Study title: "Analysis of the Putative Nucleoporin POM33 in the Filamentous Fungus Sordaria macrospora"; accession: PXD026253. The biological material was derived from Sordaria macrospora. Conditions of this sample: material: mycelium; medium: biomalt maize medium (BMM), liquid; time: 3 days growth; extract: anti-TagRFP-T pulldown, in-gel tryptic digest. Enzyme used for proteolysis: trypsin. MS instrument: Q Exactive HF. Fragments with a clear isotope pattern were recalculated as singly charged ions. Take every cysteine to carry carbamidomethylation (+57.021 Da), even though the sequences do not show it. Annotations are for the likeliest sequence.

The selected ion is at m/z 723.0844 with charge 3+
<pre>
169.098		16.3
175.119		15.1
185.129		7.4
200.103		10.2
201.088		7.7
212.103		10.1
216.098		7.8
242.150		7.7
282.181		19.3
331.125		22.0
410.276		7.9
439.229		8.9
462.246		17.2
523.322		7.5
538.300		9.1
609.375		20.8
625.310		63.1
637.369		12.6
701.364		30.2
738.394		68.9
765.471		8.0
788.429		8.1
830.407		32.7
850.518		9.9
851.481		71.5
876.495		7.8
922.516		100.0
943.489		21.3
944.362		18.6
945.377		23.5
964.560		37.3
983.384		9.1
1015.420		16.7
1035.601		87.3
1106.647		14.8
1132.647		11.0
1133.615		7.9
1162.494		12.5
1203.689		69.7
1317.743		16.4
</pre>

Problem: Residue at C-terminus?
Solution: Arginine (R)

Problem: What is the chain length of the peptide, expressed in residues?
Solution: Number of residues: 19.

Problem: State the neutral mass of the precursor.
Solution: Take the m/z, subtract 1.00728, multiply what remains by 3, and you get 2166.231 Da.

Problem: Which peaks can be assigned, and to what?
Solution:
169.098 PA internal
175.119 y1
185.129 AL internal
200.103 b2
212.103 NP internal
242.150 LQ internal
282.181 PAL internal
410.276 KPAL internal
462.246 y3
523.322 PALLQ internal
609.375 b6
625.310 y4
637.369 PALLQN internal
738.394 y5
850.518 b8
851.481 y6
922.516 y7
964.560 b9
1035.601 y8
1106.647 y9
1132.647 b11
1203.689 y10
1317.743 y11

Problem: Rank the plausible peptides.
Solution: AQKPALLQNPALALIYWTR (prob. 99%)

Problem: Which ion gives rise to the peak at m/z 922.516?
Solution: The peak at m/z 922.516 is assigned to y7, which represents the last 7 residues (ALIYWTR), charge 1+.

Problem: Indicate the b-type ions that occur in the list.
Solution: b2, b6, b8, b9 and b11.

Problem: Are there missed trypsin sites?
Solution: None.